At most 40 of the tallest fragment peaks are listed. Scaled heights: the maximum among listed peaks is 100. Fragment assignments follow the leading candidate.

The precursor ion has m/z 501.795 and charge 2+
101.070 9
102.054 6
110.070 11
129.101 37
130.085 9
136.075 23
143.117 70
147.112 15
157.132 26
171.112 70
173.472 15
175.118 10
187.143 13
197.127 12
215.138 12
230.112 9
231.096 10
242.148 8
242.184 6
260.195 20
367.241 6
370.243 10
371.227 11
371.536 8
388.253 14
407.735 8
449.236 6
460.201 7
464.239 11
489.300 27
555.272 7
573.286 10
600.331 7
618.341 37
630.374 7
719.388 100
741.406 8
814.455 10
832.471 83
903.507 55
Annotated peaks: y1 (147.112); y2 (260.195); y3 (388.253); y4 (489.300); y5 (618.341); y6 (719.388); y7 (832.471); y8 (903.507); b2 (171.112); y1-H2O (129.101); y1-NH3 (130.085); y2-H2O (242.184); y3-H2O (370.243); y3-NH3 (371.227); y5-H2O (600.331); y7-H2O (814.455); y7-H2O 2+ (407.735); a2 (143.117); int LT-CO (187.143); int LT-H2O (197.127); int LT (215.138); int TQ (230.112); int TE (231.096); int QL (242.148); int TETQ (460.201); Imm-Q (101.070); Imm-E (102.054)
Peptide candidates:
  VALTETQLK | very high
Molecular formula: C44H79N11O15
Calculated mass: 1001.5757 Da
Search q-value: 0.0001
Residues the ladder does not order: none

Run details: Organism(s): Labeo rohita. Sample conditions: material: intestine tissue; treatment: vehicle (PBS injection); time: 48 hours post infection. The protease here was trypsin. The instrument in this experiment was Orbitrap Fusion; ions were fragmented by HCD.